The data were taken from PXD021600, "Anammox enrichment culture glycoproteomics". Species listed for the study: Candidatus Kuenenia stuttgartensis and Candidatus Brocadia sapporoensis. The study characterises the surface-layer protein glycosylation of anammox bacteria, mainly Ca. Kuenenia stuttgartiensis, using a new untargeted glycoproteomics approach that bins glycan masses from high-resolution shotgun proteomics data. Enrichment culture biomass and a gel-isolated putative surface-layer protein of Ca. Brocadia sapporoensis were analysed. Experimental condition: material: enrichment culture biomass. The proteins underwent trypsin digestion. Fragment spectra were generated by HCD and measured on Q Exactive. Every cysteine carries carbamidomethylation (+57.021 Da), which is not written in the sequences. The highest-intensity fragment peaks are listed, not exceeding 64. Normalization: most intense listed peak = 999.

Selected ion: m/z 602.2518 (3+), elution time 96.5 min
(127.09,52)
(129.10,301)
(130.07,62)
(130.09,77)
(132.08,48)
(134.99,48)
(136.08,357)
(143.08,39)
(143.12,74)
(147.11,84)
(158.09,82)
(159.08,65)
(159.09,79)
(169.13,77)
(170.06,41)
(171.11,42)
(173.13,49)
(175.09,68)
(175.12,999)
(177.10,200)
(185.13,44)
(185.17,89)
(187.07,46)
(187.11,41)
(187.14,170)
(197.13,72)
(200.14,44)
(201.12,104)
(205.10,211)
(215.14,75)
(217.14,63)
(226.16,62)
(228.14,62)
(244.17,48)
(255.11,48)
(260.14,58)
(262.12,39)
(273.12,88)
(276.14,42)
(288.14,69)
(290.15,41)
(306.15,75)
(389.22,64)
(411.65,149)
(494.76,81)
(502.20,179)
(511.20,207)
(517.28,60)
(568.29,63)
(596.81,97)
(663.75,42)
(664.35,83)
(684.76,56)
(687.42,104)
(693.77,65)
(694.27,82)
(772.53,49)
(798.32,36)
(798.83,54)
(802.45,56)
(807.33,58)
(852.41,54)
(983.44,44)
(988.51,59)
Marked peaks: 175.12 y1 +R, 290.15 y2 +D, 389.22 y3 +V, 517.28 y4 +Q, 664.35 y5 +F, 852.41 y7 +GM, 983.44 y8 +M, 693.77 y11^2 +YSD(+37.95), 205.10 b2 +FG, 306.15 b3 +T, 158.09 y1-17, 273.12 y2-17, 684.76 y11-18^2, 288.14 b3-18, 177.10 a2, 159.08 internal GT, 187.14 internal TI-28, 197.13 internal TI-18, 200.14 internal QV-28, 215.14 internal TI, 228.14 internal QV, 276.14 internal FQ, 136.08 imm(Y), 694.27 y11^2 isotope
Plausible peptides: {"FGTIYSDMGMFQVDR and a calcium ion in place of two protons (+37.947 Da), position not fixed by the fragments": "90%"}